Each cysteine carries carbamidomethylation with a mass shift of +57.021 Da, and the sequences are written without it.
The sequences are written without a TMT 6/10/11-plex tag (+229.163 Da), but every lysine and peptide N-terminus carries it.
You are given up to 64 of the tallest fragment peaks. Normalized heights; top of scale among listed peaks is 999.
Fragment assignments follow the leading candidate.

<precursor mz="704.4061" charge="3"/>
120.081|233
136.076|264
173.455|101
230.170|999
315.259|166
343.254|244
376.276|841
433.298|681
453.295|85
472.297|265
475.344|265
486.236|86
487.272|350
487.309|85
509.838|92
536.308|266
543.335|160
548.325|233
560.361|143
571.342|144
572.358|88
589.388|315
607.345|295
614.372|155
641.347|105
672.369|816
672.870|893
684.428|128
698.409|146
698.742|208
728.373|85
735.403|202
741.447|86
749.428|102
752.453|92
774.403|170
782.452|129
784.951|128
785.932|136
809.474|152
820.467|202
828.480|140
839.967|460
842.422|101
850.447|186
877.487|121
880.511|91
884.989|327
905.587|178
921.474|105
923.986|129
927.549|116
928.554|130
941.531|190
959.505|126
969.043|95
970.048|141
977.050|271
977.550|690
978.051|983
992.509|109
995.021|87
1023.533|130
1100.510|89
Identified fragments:
* 120.081 = immonium F
* 230.170 = intact tag
* 315.259 = a1
* 343.254 = b1
* 376.276 = y1
* 433.298 = y2
* 453.295 = y4²⁺
* 472.297 = b2
* 509.838 = y5²⁺
* 543.335 = b3
* 548.325 = y3
* 560.361 = y6²⁺
* 614.372 = b4
* 698.409 = prec-H2O³⁺
* 698.742 = prec-H2O³⁺ 13C
* 749.428 = y9²⁺
* 774.403 = b5
* 782.452 = b10²⁺
* 784.951 = y10²⁺
* 820.467 = y11²⁺
* 839.967 = b11²⁺
* 884.989 = y12²⁺
* 905.587 = y4
* 921.474 = b6
* 992.509 = b7
Best candidate: IEAACFATIKDGK (90%)
Theoretical neutral mass: 2110.2065 Da
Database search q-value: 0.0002
From protein: Isocitrate dehydrogenase [NAD] subunit alpha, mitochondrial (IDH3A, P50213)
Protein positions: 327-339
Species: Homo sapiens
Measured neutral mass: 2110.196 Da

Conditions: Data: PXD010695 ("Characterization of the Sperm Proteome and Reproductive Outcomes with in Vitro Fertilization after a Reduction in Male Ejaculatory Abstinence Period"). The sample was taken from Homo sapiens. The sample: material: sperm from semen; clinical group: normal. Protein cleavage by trypsin. The instrument was Orbitrap Fusion, and the fragmentation method was HCD.